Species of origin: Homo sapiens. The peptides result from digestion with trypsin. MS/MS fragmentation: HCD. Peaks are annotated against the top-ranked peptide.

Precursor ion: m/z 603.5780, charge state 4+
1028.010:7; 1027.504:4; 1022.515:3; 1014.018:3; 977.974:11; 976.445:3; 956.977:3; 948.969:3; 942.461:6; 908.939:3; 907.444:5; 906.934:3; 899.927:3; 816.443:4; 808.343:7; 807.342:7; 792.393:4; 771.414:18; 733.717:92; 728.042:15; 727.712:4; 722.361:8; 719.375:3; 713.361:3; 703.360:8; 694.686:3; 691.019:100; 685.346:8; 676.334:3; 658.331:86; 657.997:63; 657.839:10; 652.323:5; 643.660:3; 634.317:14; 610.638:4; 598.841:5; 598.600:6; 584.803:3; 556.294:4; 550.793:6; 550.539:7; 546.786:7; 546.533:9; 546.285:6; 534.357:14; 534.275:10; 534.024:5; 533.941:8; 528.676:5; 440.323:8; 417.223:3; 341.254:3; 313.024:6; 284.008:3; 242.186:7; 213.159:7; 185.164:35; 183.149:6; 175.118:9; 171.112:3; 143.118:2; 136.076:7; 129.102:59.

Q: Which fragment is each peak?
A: 691.02: y17^3+; 733.72: y18^3+; 658.33: y16^3+ isotope; 658.00: y16^3+; 185.16: a2; 771.41: y19^3+; 634.32: y15^3+; 977.97: y16-17^2+; 534.28: y12^3+ isotope; 657.84: y10^2+; 175.12: y1; 703.36: y5-17; 722.36: y11^2+; 440.32: b4; 533.94: y12^3+; 242.19: LK internal; 1028.01: y17-17^2+ isotope; 136.08: imm Y; 213.16: b2; 550.54: y18^4+; 942.46: y15-17^2+; 550.79: y18^4+ isotope; 907.44: y14-17^2+ isotope; 610.64: y14^3+; 556.29: y4-17; 816.44: y6-17; 1027.50: y17-17^2+; 171.11: VA internal; 906.93: y14-17^2+; 341.25: b3; 417.22: y3; 143.12: VA-28 internal

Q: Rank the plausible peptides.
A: VLKVAATEREFGNYLFRQNR (confidence 0.99)